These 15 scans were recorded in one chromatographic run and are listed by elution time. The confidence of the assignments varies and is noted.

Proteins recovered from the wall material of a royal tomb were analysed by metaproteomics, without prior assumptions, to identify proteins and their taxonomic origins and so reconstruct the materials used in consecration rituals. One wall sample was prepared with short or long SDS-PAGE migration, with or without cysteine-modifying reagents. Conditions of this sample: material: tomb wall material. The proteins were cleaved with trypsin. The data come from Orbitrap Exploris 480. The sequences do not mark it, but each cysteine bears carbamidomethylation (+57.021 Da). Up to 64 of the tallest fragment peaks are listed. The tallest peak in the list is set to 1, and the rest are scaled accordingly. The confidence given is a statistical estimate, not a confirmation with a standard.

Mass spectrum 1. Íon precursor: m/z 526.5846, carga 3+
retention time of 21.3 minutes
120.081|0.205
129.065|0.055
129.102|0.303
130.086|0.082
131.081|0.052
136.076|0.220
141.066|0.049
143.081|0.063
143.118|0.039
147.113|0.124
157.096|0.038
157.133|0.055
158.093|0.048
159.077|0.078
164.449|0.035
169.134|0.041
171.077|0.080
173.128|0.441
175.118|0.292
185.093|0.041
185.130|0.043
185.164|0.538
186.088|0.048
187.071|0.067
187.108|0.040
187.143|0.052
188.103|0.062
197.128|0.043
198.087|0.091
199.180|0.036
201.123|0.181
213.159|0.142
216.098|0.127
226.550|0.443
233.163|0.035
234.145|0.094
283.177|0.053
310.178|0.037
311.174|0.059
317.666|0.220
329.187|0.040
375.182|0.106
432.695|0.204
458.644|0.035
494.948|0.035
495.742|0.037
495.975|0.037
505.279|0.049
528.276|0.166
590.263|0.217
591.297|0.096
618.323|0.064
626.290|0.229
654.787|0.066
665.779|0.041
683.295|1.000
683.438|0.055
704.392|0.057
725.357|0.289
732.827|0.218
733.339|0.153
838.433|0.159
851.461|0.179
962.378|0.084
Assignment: IVGESLDDDERSSR (confident)
Mods: none
Calculated mass: 1576.7329 Da
Precursor error: -0.6 ppm
Neutral mass: 1576.732 Da
Order taken from the database: S5-D7, R11-S13
Ion assignments: {"y1": 175.118, "y4": 505.279, "y5++": 317.666, "y6++": 375.182, "y7++": 432.695, "y10++": 590.263, "y11++": 654.787, "y12++": 683.295, "y13++": 732.827, "b2": 213.159, "y1-NH3": 158.093, "y8-NH3": 962.378, "a2": 185.164}

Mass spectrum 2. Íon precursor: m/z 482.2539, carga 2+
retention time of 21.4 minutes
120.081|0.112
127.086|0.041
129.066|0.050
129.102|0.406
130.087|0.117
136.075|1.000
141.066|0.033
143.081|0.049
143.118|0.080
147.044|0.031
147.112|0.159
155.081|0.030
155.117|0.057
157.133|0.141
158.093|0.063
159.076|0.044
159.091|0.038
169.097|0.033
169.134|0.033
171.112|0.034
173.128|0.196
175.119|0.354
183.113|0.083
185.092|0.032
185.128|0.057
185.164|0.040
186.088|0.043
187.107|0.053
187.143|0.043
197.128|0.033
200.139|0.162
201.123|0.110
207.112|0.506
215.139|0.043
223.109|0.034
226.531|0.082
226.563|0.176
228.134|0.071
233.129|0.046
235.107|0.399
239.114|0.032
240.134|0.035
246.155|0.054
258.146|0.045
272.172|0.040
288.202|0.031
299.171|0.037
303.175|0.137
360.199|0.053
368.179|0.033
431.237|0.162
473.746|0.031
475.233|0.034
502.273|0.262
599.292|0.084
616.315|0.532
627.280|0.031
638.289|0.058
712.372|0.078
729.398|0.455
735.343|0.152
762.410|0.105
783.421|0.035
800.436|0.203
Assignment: YALNAANAR (confident)
Mods: none
Calculated mass: 962.4934 Da
Precursor error: -0.1 ppm
Neutral mass: 962.493 Da
Order taken from the database: none
Ion assignments: {"y1": 175.119, "y2": 246.155, "y3": 360.199, "y4": 431.237, "y5": 502.273, "y6": 616.315, "y7": 729.398, "y8": 800.436, "b2": 235.107, "y1-NH3": 158.093, "y6-NH3": 599.292, "y7-NH3": 712.372, "a2": 207.112, "int. AA": 143.081, "int. AL-CO": 157.133, "int. AL": 185.128, "int. NA": 186.088, "int. LN-CO": 200.139, "int. LN": 228.134, "int. ALN": 299.171, "imm(Y)": 136.075}

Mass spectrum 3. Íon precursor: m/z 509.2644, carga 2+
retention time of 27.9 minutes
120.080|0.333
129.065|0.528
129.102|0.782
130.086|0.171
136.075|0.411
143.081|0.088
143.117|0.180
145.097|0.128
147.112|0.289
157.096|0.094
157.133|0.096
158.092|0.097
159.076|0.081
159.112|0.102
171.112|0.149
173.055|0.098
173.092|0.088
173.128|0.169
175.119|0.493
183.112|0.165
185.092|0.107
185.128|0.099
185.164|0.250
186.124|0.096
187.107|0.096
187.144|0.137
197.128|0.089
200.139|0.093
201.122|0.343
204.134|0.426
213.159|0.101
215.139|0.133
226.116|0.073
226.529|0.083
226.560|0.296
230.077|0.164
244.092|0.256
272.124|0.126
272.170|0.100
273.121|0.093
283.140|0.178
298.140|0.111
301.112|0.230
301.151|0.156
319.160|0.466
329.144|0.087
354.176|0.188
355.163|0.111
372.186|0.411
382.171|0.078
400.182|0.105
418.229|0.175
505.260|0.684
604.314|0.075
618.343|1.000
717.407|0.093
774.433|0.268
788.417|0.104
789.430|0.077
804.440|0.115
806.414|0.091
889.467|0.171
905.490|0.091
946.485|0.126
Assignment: AGDGVLSVDGK (confident)
Mods: none
Calculated mass: 1016.5138 Da
Precursor error: +0.4 ppm
Neutral mass: 1016.514 Da
Order taken from the database: none
Ion assignments: {"y1": 147.112, "y2": 204.134, "y3": 319.160, "y4": 418.229, "y5": 505.260, "y6": 618.343, "y7": 717.407, "y8": 774.433, "y9": 889.467, "y10": 946.485, "b2": 129.065, "b3": 244.092, "b4": 301.112, "b5": 400.182, "y1-H2O": 129.102, "y1-NH3": 130.086, "y2-H2O": 186.124, "y2-NH3": 187.107, "y3-H2O": 301.151, "b5-H2O": 382.171, "a4": 273.121, "a5": 372.186, "int. GV": 157.096, "int. GD": 173.055, "int. LS-CO": 173.128, "int. LS-H2O": 183.112, "int. VL-CO": 185.164, "int. LS": 201.122, "int. VL": 213.159, "int. GDG": 230.077, "int. DGV": 272.124, "int. GDGV": 329.144}

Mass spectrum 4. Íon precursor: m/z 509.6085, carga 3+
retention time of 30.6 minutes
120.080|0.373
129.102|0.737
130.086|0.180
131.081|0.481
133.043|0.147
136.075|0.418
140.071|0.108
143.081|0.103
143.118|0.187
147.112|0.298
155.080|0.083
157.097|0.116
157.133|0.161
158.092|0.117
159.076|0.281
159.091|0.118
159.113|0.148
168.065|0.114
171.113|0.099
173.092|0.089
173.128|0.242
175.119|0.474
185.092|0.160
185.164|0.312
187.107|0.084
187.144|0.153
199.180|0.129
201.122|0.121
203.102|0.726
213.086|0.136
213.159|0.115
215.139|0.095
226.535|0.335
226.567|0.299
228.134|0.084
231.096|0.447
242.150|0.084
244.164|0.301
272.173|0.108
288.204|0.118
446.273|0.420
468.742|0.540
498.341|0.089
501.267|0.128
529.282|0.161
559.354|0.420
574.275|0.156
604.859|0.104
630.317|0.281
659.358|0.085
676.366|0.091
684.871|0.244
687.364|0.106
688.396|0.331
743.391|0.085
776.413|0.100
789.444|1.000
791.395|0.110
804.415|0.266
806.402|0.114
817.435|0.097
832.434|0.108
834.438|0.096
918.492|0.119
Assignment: SACVRIPITGNNPK (confident)
Mods: only the fixed ones
Calculated mass: 1525.8035 Da
Precursor error: +0.1 ppm
Neutral mass: 1525.804 Da
Order taken from the database: S1-A2, V4-R5, P7-I8, T9-N12
Ion assignments: {"y1": 147.112, "y2": 244.164, "y6": 630.317, "y11++": 604.859, "y12++": 684.871, "b2": 159.076, "b5": 574.275, "b6": 687.364, "y1-H2O": 129.102, "y1-NH3": 130.086, "y12-NH3++": 676.366, "a2": 131.081, "imm(C(cam))": 133.043}

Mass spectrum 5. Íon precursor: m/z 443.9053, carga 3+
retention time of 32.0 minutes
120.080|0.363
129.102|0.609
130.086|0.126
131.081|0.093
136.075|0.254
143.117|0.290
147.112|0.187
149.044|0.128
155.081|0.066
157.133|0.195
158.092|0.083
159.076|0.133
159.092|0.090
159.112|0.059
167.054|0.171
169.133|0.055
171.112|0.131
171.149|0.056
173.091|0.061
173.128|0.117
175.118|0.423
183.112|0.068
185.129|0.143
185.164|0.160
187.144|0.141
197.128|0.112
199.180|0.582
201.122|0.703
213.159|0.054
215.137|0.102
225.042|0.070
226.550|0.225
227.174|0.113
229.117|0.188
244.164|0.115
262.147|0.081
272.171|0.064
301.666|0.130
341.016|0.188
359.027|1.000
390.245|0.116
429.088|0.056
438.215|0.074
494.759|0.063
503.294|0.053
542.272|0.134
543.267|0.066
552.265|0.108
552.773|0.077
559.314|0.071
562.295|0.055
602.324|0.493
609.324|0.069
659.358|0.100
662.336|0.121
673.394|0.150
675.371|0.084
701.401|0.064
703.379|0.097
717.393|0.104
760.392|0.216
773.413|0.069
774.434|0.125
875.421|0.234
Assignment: LLDLDGTPDKSR (probable); or LIDLDGTPDKSR (unlikely)
Mods: none
Calculated mass: 1328.6936 Da
Precursor error: +0.4 ppm
Neutral mass: 1328.694 Da
Order taken from the database: P8-D9
Ion assignments, assuming the first: {"y1": 175.118, "y2": 262.147, "y3": 390.245, "y5": 602.324, "y5++": 301.666, "y6": 703.379, "y7": 760.392, "y8": 875.421, "y8++": 438.215, "y9++": 494.759, "y10++": 552.265, "b2": 227.174, "y1-NH3": 158.092, "y10-H2O++": 543.267, "b6-H2O": 609.324, "a2": 199.180}

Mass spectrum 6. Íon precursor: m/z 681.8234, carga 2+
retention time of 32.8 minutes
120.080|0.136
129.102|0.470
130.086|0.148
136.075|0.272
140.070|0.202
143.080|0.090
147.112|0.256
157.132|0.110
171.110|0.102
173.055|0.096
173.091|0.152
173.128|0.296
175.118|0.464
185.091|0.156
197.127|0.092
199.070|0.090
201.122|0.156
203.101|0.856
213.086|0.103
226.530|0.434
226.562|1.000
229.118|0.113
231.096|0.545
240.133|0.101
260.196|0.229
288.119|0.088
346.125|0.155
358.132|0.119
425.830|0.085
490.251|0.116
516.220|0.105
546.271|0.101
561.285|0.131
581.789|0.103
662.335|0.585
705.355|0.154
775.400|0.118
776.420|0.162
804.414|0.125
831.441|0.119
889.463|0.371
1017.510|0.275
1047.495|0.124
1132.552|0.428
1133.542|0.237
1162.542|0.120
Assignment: TEDGANITADDIK (confident)
Mods: none
Calculated mass: 1361.6311 Da
Precursor error: +0.9 ppm
Neutral mass: 1361.632 Da
Order taken from the database: T1-E2, G4-A5, N6-I7
Ion assignments: {"y1": 147.112, "y2": 260.196, "y4": 490.251, "y5": 561.285, "y6": 662.335, "y8": 889.463, "y10": 1017.510, "y11": 1132.552, "b2": 231.096, "b3": 346.125, "y1-H2O": 129.102, "y1-NH3": 130.086, "b2-H2O": 213.086, "a2": 203.101, "int. DG": 173.055, "int. TA": 173.091, "int. DI-CO": 201.122, "int. DI": 229.118, "int. TAD": 288.119, "int. DGAN": 358.132}

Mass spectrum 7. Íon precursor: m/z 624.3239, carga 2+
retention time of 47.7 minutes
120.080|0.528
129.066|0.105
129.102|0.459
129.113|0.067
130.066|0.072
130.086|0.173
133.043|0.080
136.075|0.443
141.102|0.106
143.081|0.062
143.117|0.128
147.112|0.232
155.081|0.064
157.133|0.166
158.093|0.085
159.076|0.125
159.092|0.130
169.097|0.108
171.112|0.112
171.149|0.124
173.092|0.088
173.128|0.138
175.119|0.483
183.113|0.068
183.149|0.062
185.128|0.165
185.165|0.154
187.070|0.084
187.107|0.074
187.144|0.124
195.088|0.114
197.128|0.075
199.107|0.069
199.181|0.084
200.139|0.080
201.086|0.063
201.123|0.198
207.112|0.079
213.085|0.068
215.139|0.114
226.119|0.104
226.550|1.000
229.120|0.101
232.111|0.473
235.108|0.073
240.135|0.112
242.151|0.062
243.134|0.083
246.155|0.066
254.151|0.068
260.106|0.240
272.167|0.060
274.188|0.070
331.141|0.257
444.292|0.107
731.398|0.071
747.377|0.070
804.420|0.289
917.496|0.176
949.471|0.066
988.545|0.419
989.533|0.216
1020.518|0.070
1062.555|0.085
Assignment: CVALGSTDGLVR (confident)
Mods: only the fixed ones
Calculated mass: 1246.6340 Da
Precursor error: -0.6 ppm
Neutral mass: 1246.633 Da
Order taken from the database: C1-V2, G5-D8, G9-L10
Ion assignments: {"y1": 175.119, "y2": 274.188, "y4": 444.292, "y8": 804.420, "y9": 917.496, "y10": 988.545, "b2": 260.106, "b3": 331.141, "y1-NH3": 158.093, "a1": 133.043, "a2": 232.111, "int. ALG": 242.151, "imm(R)": 129.113}

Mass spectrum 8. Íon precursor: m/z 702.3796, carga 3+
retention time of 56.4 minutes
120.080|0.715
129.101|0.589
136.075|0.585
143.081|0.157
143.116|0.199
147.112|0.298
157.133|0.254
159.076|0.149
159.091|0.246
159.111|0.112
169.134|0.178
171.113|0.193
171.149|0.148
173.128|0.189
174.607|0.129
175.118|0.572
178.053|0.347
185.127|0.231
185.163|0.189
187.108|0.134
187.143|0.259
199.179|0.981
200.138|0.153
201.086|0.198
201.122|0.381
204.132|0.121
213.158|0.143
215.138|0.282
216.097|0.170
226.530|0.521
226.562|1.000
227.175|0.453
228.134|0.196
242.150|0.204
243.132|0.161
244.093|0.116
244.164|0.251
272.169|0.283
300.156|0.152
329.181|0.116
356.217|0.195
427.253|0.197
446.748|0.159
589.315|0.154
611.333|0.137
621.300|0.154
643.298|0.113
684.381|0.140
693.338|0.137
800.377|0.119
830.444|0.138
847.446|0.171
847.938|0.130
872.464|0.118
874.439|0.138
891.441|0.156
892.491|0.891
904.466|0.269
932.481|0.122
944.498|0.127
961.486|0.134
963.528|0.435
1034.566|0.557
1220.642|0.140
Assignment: IIEAVETESVAAPALTHTPR (probable)
Mods: none
Calculated mass: 2104.1164 Da
Precursor error: +0.3 ppm
Neutral mass: 2104.117 Da
Order taken from the database: V5-V10, P13-T18
Ion assignments: {"y1": 175.118, "y2": 272.169, "y8": 892.491, "y8++": 446.748, "y9": 963.528, "y10": 1034.566, "b2": 227.175, "b3": 356.217, "b4": 427.253, "a2": 199.179, "int. VAA": 242.150, "int. EAV": 300.156, "int. SVAA": 329.181}

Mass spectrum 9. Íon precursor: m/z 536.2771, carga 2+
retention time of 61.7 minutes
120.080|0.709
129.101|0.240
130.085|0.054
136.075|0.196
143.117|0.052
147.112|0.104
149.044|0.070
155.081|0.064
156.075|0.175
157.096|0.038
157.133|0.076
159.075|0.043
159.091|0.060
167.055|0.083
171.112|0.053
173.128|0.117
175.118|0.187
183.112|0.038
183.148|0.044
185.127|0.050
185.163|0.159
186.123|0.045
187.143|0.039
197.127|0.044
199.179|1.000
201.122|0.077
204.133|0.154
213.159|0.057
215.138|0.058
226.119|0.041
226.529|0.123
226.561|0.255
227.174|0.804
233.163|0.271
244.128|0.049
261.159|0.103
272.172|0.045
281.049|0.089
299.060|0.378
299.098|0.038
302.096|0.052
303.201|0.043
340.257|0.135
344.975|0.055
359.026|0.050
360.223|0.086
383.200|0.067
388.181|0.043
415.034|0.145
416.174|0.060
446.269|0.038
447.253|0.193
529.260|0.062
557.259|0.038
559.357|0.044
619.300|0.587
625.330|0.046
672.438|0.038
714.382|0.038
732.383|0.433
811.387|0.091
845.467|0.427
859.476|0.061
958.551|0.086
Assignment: FLADLEAGVH (probable)
Mods: none
Calculated mass: 1070.5397 Da
Precursor error: -0.0 ppm
Neutral mass: 1070.540 Da
Order taken from the database: F1-L2, A3-D4, L5-E6, A7-V9
Ion assignments: {"y1": 156.075, "y4": 383.200, "y6": 625.330, "y8": 811.387, "b2": 261.159, "a2": 233.163, "imm(F)": 120.080}

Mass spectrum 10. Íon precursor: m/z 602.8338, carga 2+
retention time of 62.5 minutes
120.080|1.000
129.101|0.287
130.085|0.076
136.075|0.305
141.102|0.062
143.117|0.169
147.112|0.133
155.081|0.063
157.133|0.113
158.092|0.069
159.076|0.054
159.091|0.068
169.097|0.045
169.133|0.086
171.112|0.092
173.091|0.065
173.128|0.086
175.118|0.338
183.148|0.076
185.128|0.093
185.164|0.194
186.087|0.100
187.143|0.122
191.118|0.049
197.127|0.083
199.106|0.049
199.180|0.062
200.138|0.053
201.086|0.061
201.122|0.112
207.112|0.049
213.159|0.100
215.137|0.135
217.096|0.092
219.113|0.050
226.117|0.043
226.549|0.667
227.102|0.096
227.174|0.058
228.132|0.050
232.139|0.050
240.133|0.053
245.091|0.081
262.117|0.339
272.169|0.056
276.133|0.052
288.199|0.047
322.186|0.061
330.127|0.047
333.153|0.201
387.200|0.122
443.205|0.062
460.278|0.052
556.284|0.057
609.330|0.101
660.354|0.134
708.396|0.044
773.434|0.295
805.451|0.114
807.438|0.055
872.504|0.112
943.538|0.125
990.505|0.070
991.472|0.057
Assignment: FNAVLAEELAK (confident)
Mods: none
Calculated mass: 1203.6499 Da
Precursor error: +2.6 ppm
Neutral mass: 1203.653 Da
Order taken from the database: F1-N2, A6-E7, E8-A10
Ion assignments: {"y1": 147.112, "y4": 460.278, "y6": 660.354, "y7": 773.434, "y8": 872.504, "y9": 943.538, "b2": 262.117, "b3": 333.153, "y1-H2O": 129.101, "y1-NH3": 130.085, "y2-H2O": 200.138, "y2-NH3": 201.122, "b2-NH3": 245.091, "int. AEE": 330.127, "imm(F)": 120.080}

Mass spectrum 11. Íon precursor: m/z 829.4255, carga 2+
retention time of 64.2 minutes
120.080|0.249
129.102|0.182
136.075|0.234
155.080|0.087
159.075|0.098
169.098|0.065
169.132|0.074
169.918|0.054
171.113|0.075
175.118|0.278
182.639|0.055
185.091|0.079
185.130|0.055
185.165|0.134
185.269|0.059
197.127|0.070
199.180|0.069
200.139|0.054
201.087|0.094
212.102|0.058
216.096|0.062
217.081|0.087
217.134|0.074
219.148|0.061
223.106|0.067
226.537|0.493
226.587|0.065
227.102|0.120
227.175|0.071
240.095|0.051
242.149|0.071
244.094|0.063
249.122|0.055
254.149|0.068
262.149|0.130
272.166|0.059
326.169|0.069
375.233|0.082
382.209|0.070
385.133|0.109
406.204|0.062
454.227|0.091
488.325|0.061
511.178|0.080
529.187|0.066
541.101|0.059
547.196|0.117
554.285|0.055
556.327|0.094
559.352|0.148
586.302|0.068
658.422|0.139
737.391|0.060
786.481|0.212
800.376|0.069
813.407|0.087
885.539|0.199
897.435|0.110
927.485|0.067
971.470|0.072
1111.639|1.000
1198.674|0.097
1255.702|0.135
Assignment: EGDTGSPEVQVALLSR (confident)
Mods: none
Calculated mass: 1656.8319 Da
Precursor error: +2.8 ppm
Neutral mass: 1656.836 Da
Order taken from the database: E1-T4, P7-E8
Ion assignments: {"y1": 175.118, "y2": 262.149, "y3": 375.233, "y4": 488.325, "y5": 559.352, "y6": 658.422, "y7": 786.481, "y8": 885.539, "y10": 1111.639, "y10++": 556.327, "y11": 1198.674, "y12": 1255.702, "b6": 547.196, "b4-H2O": 385.133, "b6-H2O": 529.187, "a2": 159.075, "int. VA": 171.113, "int. SP": 185.091, "int. AL": 185.130, "int. LL-CO": 199.180, "int. DT": 217.081, "int. PE": 227.102, "int. LL": 227.175, "int. PEV": 326.169, "int. PEVQ": 454.227}

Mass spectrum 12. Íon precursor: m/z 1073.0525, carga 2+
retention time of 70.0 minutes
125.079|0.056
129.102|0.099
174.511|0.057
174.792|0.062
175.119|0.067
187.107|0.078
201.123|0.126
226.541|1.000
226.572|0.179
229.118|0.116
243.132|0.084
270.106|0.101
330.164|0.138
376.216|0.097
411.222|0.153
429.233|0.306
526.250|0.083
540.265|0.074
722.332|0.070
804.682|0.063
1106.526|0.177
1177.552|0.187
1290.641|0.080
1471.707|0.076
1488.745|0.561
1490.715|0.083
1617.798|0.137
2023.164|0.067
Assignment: VSIEVEPTLANDTDATIASAK (probable)
Mods: none
Calculated mass: 2144.0849 Da
Precursor error: +2.6 ppm
Neutral mass: 2144.090 Da
Order taken from the database: V1-S2, I3-E4, P7-T8, N11-I17, A18-K21
Ion assignments: {"y4": 376.216, "y11": 1106.526, "y12": 1177.552, "y13": 1290.641, "y15": 1488.745, "y16": 1617.798, "b2": 187.107, "b4": 429.233, "y1-H2O": 129.102, "y2-NH3": 201.123, "y15-NH3": 1471.707, "b4-H2O": 411.222, "int. EV": 229.118, "int. IE": 243.132, "int. SIE": 330.164}

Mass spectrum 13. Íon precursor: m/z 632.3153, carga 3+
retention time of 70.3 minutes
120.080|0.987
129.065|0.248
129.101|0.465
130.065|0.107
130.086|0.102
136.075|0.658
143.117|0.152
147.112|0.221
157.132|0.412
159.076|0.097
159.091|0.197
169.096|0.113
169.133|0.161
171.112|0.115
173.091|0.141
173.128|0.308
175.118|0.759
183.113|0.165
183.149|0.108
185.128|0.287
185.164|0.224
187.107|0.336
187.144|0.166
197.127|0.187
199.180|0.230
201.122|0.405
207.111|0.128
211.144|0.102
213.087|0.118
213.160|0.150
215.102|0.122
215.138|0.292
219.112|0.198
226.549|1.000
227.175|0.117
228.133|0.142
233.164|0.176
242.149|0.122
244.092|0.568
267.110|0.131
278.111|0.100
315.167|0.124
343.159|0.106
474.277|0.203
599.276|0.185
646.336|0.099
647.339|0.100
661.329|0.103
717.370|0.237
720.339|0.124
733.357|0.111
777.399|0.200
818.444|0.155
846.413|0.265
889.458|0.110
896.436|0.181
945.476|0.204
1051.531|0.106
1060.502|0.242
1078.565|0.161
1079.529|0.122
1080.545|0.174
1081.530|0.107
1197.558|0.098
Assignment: AGDVLIEHDVEAGDIWR (confident)
Mods: none
Calculated mass: 1893.9221 Da
Precursor error: +1.0 ppm
Neutral mass: 1893.924 Da
Order taken from the database: A1-G2, I6-E7, G13-D14, I15-W16
Ion assignments: {"y1": 175.118, "y3": 474.277, "y5": 646.336, "y6": 717.370, "y7": 846.413, "y8": 945.476, "y9": 1060.502, "y10": 1197.558, "y10++": 599.276, "y12++": 720.339, "b2": 129.065, "b3": 244.092, "b4": 343.159, "a4": 315.167, "imm(W)": 159.091}

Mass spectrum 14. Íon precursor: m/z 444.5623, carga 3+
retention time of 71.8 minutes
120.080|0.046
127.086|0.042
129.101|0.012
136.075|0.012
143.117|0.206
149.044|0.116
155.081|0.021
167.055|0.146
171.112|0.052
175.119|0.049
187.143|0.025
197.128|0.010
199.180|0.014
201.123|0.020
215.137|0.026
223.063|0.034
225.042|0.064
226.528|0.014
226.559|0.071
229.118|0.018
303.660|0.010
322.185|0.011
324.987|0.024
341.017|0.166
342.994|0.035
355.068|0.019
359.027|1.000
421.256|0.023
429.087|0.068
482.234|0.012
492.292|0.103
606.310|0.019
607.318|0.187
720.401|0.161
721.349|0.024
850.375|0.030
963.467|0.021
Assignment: GPTLLEDFHFR (probable)
Mods: none
Calculated mass: 1330.6670 Da
Precursor error: -1.4 ppm
Neutral mass: 1330.665 Da
Order taken from the database: G1-P2, T3-L4, F8-H9
Ion assignments: {"y1": 175.119, "y2": 322.185, "y4": 606.310, "y4++": 303.660, "y5": 721.349, "y6": 850.375, "y7": 963.467, "y7++": 482.234, "b2": 155.081, "a2": 127.086, "imm(F)": 120.080}

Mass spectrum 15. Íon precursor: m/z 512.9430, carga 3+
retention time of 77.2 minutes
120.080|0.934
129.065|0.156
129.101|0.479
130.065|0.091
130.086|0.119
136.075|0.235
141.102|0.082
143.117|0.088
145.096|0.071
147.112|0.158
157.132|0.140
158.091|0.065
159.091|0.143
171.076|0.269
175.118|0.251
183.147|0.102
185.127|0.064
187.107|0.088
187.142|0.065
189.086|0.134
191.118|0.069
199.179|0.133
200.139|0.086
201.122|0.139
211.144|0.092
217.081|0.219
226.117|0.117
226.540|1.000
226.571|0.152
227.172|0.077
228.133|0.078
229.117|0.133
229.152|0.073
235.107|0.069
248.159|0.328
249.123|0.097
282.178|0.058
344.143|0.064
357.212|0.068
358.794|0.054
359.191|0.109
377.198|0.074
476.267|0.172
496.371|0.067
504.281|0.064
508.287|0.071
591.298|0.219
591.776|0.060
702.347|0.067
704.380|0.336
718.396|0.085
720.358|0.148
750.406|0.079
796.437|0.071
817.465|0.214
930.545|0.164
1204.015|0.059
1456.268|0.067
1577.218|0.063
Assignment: TDFDKLIIDVETK (possible); or TDFDKLILDVETK (possible)
Neutral mass: 1535.807 Da
Ion assignments, assuming the first: {"y1": 147.112, "y2": 248.159, "y3": 377.198, "y4": 476.267, "y5": 591.298, "y6": 704.380, "y7": 817.465, "y8": 930.545, "b2": 217.081, "b6": 720.358, "y1-H2O": 129.101, "y1-NH3": 130.086, "y3-H2O": 359.191, "b6-H2O": 702.347, "a2": 189.086, "int. DVE": 344.143, "int. DKL": 357.212, "int. FDKL": 504.281, "imm(F)": 120.080}